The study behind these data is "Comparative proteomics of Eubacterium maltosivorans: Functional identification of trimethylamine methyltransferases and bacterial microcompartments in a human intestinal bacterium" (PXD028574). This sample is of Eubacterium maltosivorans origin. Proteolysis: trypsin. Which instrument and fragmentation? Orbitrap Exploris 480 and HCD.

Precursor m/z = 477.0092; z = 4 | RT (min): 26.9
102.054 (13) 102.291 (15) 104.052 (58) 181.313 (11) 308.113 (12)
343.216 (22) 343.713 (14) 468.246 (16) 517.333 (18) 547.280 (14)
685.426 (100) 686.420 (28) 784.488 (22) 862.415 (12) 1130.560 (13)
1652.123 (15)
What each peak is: y4 (517.333); y6 +PA (685.426); y6^2 (343.216); y7 +V (784.488); immonium E (102.054); immonium M (104.052)
Peptide call: MQDKYLNEVVPALKEK
Match probability: 60%